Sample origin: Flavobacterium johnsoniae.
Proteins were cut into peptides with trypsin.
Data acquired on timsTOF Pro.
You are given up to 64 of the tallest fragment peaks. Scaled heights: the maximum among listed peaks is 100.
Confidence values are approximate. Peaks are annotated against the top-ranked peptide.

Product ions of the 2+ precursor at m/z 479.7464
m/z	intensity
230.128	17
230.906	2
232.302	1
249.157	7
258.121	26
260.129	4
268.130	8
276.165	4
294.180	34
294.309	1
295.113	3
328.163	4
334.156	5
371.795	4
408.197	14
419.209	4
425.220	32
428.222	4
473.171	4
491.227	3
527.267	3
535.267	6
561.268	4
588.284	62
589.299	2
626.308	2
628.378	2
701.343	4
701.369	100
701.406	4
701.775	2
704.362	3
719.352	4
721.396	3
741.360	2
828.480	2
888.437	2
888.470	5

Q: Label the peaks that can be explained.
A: 294.180 y2+ +FK, 425.220 y3+ +M, 588.284 y4+ +Y, 701.369 y5+ +I, 258.121 b2+ +AW, 408.197 y3-NH3+, 230.128 a2+

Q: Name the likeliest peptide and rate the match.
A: AWIYMFK (prob. 95%)

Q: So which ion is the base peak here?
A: The ion at m/z 701.369 is y5+, corresponding to the last 5 residues (IYMFK), charge 1+.

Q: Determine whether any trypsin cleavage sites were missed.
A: There are none.

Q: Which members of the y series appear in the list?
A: y2, y3, y4 and y5.

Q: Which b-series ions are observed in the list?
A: b2.